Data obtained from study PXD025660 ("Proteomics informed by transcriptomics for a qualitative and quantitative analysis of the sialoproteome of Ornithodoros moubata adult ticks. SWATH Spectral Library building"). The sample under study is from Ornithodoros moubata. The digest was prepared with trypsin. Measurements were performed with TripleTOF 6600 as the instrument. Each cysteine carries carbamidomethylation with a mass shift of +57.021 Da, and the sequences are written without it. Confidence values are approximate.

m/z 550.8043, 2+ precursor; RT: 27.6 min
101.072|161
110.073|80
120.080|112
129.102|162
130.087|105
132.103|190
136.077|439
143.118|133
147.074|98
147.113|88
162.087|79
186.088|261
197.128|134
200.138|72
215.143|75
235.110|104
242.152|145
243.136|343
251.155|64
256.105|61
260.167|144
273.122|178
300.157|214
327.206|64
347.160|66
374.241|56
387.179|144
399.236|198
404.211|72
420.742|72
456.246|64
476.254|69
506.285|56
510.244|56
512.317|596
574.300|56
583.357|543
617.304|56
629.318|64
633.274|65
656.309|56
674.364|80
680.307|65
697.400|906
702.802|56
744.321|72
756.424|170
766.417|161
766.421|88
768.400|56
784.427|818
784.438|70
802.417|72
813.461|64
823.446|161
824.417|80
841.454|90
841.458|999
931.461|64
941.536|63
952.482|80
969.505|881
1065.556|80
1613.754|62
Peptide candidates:
1) RIEIANSGQL [near certain]
Modified residues: none
Molecular formula: C46H81N15O16
Monoisotopic mass: 1099.5986 Da
Precursor mass error: -4.1 ppm
Explained intensity: 58%
Backbone bonds with an ion: 7 of 9
Protein match: Peptidyl-prolyl cis-trans isomerase (A0A1Z5KXX2)
Taxon: Ornithodoros moubata
Observed mass: 1099.594 Da
Peak labels: 132.103 is y1 +L, 260.167 is y2 +Q, 404.211 is y4 +SG, 399.236 is b3 +RIE, 512.317 is b4 +I, 583.357 is b5 +A, 697.400 is b6 +N, 784.427 is b7 +S, 841.454 is b8 +G, 969.505 is b9 +Q, 242.152 is y2-18, 243.136 is y2-17, 300.157 is y3-17, 387.179 is y4-17, 766.421 is b7-18, 823.446 is b8-18, 824.417 is b8-17, 952.482 is b9-17, 476.254 is b9-18(2+), 813.461 is a8, 186.088 is int AN, 273.122 is int ANS, 101.072 is imm(Q)